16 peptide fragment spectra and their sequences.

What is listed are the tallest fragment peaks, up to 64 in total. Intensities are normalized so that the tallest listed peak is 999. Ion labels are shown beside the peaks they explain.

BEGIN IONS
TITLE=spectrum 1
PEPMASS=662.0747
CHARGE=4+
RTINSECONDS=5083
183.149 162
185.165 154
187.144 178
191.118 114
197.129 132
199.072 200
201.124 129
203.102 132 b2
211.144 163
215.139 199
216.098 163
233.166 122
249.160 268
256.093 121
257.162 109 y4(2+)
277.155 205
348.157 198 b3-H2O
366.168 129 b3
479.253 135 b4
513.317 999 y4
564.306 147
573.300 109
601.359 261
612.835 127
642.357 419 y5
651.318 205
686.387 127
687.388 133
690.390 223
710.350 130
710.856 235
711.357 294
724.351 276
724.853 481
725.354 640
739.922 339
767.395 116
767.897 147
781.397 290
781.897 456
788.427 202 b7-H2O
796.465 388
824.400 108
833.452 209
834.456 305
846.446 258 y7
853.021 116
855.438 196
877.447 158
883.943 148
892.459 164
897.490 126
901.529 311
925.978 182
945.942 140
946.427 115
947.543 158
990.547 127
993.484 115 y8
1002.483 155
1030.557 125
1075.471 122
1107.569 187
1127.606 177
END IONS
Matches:
1) TTYLVLDEADRM(+15.99)LDM(+15.99)GFEPQIR - 0.90
Mods: oxidation on M12 and oxidation on M15 | Neutral mass: 2644.270 Da

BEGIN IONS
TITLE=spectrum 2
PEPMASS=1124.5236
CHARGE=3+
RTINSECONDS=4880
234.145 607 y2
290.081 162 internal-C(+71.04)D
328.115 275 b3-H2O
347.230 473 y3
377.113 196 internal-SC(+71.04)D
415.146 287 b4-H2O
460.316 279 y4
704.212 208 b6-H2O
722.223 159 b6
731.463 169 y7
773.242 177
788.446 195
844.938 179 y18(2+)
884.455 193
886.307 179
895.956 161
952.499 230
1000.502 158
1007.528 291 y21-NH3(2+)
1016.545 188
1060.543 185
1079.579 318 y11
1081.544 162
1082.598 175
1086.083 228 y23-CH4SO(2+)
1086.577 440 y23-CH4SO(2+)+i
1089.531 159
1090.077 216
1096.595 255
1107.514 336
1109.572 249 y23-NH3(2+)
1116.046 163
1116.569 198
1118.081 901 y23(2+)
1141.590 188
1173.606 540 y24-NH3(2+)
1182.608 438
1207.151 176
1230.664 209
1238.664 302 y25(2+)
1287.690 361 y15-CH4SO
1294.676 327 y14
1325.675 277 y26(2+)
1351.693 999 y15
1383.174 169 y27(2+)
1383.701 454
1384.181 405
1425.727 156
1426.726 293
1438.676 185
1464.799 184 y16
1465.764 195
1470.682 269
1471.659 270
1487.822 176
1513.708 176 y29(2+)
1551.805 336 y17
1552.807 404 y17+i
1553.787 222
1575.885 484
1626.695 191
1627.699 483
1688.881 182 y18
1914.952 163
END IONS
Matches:
1) ESESC(+71.04)DC(+71.04)LQGFQLTHSLGGGTGSGM(+15.99)GTLLISK - 0.90
Mods: propionamide on C5, propionamide on C7 and oxidation on M25 | Neutral mass: 3370.549 Da

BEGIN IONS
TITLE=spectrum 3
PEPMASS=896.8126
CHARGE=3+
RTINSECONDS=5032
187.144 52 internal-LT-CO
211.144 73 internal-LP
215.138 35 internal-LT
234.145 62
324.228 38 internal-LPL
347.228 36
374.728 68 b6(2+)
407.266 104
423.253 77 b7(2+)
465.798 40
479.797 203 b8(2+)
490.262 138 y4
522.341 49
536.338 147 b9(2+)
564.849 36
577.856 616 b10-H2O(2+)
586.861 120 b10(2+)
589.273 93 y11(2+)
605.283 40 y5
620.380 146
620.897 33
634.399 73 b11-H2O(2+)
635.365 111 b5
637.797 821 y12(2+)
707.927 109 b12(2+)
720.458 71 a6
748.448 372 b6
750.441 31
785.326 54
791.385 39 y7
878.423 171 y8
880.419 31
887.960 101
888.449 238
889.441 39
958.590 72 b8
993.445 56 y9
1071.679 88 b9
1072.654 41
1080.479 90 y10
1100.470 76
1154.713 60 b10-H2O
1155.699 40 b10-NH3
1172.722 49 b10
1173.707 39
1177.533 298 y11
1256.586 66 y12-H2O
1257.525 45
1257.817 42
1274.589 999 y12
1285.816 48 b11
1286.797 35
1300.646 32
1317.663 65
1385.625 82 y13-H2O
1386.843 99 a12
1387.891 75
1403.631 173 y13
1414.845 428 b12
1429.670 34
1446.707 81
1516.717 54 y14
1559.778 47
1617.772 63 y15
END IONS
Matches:
1) LRVEHLPLLTIEPPSDSSVDLSDR - 0.99
Mods: none | Neutral mass: 2687.416 Da

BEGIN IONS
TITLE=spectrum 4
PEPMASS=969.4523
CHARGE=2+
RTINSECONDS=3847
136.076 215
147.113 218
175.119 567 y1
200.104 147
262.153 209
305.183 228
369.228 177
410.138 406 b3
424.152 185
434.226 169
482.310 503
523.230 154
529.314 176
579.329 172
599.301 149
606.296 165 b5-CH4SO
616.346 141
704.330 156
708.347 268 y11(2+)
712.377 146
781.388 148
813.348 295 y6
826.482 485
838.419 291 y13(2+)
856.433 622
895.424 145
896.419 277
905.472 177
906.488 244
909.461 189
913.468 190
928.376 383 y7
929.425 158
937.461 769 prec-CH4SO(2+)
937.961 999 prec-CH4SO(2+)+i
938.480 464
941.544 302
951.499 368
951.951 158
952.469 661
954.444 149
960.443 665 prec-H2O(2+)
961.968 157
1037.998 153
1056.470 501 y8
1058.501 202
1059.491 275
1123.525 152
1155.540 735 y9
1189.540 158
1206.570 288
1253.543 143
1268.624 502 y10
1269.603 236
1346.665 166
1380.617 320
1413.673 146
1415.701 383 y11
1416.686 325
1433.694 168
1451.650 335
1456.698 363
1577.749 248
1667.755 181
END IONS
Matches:
1) FDM(+15.99)IFIVKDEHNEER - 0.90
Mods: oxidation on M3 | Neutral mass: 1936.890 Da

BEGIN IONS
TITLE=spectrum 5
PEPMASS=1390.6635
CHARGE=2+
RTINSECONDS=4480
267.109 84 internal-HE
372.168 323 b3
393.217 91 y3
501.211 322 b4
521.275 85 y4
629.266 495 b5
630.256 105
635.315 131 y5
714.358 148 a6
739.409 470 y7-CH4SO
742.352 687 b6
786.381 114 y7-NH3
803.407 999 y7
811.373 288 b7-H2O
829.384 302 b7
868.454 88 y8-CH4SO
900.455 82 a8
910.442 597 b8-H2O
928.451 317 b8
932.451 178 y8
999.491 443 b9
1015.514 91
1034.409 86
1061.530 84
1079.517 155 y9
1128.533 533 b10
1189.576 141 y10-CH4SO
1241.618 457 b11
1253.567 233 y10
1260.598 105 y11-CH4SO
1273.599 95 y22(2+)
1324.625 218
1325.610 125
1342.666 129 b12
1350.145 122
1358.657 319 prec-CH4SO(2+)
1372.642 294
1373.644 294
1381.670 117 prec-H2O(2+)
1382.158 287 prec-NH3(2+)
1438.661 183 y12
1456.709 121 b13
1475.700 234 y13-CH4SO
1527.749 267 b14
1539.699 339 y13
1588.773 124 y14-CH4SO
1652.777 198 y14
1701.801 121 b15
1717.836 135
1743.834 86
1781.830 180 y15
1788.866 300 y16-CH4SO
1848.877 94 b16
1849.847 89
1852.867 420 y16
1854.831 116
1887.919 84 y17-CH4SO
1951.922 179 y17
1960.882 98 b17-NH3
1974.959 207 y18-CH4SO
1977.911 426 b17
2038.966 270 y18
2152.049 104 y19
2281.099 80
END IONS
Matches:
1) AYHEQLSVAEITNAC(+71.04)FEPANQM(+15.99)VK - 0.99
Mods: propionamide on C15 and oxidation on M22 | Neutral mass: 2779.312 Da

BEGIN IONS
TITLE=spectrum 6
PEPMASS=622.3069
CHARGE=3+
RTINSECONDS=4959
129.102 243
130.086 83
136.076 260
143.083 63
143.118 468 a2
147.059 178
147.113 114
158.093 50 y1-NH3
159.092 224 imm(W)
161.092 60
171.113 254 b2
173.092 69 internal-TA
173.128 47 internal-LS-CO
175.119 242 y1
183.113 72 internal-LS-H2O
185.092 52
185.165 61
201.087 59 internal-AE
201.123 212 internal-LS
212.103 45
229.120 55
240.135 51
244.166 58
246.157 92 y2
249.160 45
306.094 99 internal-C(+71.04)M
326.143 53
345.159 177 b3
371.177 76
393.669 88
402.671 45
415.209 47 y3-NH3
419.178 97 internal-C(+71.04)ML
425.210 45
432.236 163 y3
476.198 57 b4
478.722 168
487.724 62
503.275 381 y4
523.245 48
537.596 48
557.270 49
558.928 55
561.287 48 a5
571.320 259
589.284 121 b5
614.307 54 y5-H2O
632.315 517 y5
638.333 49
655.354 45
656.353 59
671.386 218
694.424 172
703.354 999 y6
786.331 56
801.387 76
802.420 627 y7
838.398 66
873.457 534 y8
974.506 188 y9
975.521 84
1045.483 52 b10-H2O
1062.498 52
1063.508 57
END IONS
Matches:
1) AVC(+71.04)MLSNTTAVAEAWAR - 0.99
Mods: propionamide on C3 | Neutral mass: 1863.899 Da

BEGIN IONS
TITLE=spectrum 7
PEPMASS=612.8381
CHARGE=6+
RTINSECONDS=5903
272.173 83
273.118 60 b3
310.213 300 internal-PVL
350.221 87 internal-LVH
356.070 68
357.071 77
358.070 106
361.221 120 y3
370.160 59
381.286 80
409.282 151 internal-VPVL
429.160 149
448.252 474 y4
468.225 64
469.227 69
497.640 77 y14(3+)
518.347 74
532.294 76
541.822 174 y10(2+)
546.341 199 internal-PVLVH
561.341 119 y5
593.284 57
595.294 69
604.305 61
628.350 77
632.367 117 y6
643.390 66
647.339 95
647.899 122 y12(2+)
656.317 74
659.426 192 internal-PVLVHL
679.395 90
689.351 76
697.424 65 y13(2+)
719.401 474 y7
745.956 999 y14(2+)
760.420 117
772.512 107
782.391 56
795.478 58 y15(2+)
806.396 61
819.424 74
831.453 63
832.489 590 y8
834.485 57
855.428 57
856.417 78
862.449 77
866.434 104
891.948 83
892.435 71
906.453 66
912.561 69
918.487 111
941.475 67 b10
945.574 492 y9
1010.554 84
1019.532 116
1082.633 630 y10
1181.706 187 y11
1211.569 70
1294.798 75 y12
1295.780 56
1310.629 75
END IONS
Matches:
1) NSATEAAKPAKPDEKGEMQVVPVLVHLLSAISSVR - 0.90
Mods: none | Neutral mass: 3670.985 Da

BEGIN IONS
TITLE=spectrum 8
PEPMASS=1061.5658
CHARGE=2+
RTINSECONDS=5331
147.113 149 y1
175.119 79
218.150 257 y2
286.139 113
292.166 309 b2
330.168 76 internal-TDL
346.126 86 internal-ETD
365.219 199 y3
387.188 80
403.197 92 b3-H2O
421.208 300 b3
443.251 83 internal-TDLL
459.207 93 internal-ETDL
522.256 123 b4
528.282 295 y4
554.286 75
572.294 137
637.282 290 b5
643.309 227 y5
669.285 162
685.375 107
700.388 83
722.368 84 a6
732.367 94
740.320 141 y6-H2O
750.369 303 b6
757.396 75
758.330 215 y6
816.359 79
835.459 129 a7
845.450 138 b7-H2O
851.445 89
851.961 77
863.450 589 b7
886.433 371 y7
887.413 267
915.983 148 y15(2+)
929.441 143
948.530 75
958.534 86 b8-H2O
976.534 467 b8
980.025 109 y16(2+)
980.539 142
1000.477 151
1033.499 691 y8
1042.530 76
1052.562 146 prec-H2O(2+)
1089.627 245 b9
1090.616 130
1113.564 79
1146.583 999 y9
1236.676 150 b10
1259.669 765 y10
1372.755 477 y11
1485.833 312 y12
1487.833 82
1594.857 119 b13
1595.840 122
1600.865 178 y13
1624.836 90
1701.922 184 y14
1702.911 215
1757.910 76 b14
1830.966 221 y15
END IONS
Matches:
1) YKETDLLILFKDDYFAK - 0.99
Mods: none | Neutral mass: 2121.117 Da

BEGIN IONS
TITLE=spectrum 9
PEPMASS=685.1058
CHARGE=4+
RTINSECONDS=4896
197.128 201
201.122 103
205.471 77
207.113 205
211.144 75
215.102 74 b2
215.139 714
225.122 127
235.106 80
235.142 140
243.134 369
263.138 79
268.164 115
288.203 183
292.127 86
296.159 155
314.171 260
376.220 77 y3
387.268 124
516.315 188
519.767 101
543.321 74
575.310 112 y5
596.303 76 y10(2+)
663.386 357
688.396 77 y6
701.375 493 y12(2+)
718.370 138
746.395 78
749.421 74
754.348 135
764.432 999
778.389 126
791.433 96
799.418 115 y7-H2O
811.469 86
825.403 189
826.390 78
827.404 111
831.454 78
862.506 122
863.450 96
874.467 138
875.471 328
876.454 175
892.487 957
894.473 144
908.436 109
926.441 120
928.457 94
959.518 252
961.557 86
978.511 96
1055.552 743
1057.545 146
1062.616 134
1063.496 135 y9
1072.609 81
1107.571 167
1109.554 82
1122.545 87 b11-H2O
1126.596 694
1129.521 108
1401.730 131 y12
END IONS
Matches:
1) DVPPLSETEATPVPIKDMEIAQTQK - 0.90
Mods: none | Neutral mass: 2736.394 Da

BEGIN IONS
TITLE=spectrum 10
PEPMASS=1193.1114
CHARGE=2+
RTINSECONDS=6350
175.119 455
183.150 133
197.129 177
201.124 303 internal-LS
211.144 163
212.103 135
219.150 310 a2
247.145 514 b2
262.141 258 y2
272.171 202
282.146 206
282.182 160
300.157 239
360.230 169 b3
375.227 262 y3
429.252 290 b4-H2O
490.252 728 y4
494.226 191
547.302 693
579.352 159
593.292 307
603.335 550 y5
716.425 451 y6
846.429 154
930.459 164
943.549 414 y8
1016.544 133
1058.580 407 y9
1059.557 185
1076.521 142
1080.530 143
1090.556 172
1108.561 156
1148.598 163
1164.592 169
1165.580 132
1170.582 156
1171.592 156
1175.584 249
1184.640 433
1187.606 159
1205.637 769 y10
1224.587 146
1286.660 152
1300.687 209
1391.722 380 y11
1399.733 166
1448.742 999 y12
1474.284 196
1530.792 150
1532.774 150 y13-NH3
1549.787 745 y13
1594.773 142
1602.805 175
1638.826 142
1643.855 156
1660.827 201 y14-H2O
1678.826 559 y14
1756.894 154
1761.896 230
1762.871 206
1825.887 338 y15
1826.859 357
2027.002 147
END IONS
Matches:
1) VFLSLM(+15.99)ETGWFDNLLLDIDK - 0.99
Mods: oxidation on M6 | Neutral mass: 2384.208 Da

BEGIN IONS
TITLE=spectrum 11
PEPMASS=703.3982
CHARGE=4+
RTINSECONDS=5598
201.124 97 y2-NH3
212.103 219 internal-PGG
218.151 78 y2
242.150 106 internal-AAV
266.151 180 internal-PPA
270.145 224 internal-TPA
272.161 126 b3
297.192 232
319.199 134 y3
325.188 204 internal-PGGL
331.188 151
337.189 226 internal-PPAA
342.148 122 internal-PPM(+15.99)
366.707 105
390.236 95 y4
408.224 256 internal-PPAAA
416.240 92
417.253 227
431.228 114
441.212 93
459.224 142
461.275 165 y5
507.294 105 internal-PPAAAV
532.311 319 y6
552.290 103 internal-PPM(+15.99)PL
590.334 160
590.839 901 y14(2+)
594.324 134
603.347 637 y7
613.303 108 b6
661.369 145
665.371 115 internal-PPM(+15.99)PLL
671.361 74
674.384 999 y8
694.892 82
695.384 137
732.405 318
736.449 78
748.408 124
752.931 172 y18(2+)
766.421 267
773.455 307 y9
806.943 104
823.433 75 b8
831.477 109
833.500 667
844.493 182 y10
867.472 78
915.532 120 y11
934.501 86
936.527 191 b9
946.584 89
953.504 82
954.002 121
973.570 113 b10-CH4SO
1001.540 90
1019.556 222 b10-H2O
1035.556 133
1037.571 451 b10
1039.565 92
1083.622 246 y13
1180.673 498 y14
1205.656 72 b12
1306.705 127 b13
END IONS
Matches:
1) AVTPPM(+15.99)PLLTPATPGGLPPAAAVAAAAATAK - 0.99
Mods: oxidation on M6 | Neutral mass: 2809.564 Da

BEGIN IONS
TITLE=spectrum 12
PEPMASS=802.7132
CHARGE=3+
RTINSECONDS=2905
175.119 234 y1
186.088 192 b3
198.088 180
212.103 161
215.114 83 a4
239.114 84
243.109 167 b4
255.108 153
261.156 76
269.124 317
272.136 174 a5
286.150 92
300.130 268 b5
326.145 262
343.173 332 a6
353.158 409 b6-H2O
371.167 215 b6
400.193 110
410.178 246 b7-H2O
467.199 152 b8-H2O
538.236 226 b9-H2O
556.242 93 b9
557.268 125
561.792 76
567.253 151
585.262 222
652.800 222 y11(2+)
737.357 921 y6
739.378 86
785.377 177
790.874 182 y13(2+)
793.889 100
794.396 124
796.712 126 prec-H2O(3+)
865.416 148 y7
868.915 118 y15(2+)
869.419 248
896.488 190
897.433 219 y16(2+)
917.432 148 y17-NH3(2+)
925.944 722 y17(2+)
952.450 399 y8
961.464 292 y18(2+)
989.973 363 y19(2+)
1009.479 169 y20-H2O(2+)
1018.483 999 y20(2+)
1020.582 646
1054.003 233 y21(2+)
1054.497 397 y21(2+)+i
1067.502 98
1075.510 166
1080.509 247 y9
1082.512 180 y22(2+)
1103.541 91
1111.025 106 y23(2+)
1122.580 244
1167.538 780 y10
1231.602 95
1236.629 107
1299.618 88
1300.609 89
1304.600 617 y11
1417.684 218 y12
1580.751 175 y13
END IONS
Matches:
1) GGAGGAGGAGGGVYLHSQSQPSSQYR - 0.99
Mods: none | Neutral mass: 2405.118 Da

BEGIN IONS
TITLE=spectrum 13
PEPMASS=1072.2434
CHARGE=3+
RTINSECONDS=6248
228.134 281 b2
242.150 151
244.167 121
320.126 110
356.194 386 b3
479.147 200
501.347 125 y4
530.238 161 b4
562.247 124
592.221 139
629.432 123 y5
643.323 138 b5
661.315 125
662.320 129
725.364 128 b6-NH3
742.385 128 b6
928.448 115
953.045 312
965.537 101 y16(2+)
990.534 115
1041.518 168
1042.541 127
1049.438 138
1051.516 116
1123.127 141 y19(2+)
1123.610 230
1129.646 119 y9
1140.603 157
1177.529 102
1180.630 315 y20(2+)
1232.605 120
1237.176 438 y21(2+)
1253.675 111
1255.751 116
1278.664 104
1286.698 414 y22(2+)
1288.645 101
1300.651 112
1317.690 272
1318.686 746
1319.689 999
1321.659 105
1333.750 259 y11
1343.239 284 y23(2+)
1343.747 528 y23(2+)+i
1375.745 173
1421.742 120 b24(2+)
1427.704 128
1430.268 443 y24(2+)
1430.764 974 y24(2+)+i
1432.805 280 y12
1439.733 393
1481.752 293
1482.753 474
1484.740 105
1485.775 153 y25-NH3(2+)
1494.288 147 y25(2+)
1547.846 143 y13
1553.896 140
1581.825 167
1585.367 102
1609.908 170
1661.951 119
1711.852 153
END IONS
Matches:
1) NLQC(+71.04)LVIDEADRILDVGFEEELKQIIK - 0.99
Mods: propionamide on C4 | Neutral mass: 3213.708 Da

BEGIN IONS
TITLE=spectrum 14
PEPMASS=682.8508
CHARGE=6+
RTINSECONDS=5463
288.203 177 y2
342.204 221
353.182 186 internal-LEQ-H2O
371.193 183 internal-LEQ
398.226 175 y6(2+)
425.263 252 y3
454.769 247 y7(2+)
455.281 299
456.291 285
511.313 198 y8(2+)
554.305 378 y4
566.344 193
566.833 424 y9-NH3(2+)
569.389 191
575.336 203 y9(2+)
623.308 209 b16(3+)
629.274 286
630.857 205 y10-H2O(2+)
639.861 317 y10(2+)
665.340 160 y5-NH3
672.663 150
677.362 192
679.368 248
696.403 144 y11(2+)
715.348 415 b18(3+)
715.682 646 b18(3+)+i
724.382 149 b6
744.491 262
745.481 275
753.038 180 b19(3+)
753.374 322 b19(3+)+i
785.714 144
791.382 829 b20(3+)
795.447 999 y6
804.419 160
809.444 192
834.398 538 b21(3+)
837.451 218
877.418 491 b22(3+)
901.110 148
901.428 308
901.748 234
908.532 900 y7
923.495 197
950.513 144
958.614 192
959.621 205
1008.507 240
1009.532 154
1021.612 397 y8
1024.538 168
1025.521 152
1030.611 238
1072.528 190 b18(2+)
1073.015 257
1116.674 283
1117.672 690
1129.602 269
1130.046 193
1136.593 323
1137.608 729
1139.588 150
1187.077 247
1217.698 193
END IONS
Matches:
1) KPC(+71.04)PVQIVLAHEDDHNFELDEEALEQILLQEHIR - 0.99
Mods: propionamide on C3 | Neutral mass: 4091.061 Da

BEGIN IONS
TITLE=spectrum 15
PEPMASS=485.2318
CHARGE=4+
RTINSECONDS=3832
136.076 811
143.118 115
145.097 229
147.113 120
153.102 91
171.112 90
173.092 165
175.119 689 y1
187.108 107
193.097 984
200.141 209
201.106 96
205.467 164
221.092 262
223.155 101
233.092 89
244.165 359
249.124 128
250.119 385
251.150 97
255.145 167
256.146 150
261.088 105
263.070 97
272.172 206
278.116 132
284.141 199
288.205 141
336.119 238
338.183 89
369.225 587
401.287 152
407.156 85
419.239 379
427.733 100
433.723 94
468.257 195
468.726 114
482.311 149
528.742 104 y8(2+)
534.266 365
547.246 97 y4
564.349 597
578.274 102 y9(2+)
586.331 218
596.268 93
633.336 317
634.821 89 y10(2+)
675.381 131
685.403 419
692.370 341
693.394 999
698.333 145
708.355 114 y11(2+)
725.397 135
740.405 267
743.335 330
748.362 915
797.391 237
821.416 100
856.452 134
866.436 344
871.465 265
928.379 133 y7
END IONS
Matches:
1) FDM(+15.99)IFIVKDEHNEER - 0.90
Mods: oxidation on M3 | Neutral mass: 1936.898 Da

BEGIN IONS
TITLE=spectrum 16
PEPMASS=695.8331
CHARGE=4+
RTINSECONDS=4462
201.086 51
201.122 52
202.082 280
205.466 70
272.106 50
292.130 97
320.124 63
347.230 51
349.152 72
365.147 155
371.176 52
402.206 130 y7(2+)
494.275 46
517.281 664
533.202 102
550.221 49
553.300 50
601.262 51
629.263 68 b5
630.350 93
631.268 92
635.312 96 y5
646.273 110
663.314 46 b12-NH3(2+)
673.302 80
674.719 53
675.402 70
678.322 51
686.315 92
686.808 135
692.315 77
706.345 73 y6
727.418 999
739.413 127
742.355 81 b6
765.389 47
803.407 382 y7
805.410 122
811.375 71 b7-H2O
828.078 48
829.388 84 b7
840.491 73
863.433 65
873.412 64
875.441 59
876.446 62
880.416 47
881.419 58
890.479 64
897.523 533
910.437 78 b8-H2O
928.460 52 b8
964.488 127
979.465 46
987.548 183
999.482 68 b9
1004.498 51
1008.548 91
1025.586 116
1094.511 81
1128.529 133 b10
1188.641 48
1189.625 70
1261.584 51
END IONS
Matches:
1) AYHEQLSVAEITNAC(+71.04)FEPANQM(+15.99)VK - 0.90
Mods: propionamide on C15 and oxidation on M22 | Neutral mass: 2779.303 Da

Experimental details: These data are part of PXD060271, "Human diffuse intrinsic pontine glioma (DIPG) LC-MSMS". The sample derives from Homo sapiens. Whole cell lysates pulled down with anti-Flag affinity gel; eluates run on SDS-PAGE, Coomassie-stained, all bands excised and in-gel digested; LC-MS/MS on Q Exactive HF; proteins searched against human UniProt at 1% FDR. The protein sample was treated with trypsin for digestion. Spectra were recorded on Q Exactive HF using HCD fragmentation.